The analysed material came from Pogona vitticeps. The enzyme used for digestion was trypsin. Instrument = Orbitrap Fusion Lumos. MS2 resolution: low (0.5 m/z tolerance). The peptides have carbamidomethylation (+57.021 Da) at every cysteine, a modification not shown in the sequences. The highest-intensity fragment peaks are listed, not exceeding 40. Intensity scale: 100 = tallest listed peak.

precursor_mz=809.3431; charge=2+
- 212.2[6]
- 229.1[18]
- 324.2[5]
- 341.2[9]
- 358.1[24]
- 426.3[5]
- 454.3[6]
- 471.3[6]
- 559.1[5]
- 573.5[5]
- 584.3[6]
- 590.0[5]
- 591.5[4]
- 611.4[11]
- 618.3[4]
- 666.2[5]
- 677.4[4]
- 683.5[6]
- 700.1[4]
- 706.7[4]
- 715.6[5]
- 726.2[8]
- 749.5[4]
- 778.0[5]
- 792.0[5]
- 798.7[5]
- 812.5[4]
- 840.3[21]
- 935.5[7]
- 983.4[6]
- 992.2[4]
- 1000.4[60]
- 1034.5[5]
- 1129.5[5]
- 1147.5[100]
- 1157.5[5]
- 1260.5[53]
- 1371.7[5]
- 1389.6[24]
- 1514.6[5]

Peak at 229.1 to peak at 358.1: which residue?
With a residue mass of 129.0, glutamate (E) matches the gap of 129.0.

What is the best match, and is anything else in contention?
#1 NNELFCNDCYLR (prob. 99%)

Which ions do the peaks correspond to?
[(212.2, "b2-NH3"), (229.1, "b2"), (341.2, "b3-NH3"), (358.1, "b3"), (454.3, "b4-NH3"), (471.3, "b4"), (611.4, "y4"), (618.3, "b5"), (726.2, "y5"), (840.3, "y6"), (983.4, "y7-NH3"), (1000.4, "y7"), (1129.5, "y8-H2O"), (1147.5, "y8"), (1260.5, "y9"), (1371.7, "y10-H2O"), (1389.6, "y10")]

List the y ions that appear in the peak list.
y4, y5, y6, y7, y8, y9 and y10.

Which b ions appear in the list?
b2, b3, b4 and b5.

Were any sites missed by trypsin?
No site was missed.